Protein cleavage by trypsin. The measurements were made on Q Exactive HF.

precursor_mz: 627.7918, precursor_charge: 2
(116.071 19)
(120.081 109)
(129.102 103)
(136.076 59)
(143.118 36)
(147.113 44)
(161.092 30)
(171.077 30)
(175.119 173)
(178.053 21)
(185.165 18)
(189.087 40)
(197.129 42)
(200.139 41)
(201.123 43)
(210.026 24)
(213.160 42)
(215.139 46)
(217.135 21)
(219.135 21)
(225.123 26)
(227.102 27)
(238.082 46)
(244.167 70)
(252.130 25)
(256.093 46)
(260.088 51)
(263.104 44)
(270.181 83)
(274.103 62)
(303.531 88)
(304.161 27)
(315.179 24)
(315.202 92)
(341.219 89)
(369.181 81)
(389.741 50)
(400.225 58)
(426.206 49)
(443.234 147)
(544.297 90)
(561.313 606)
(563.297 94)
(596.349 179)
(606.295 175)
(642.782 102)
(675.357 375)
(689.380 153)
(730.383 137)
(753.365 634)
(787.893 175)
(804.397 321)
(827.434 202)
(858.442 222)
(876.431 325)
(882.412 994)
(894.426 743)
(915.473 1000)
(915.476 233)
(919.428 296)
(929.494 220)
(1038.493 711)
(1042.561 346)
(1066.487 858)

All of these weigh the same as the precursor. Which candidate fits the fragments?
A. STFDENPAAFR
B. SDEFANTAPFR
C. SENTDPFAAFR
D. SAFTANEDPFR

Option A, STFDENPAAFR.

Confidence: confident
Matched peaks:
1066.487,y9
561.313,y5
675.357,y6
804.397,y7
919.428,y8
175.119,y1
120.081,imm. F
189.087,b2
171.077,b2-18
161.092,a2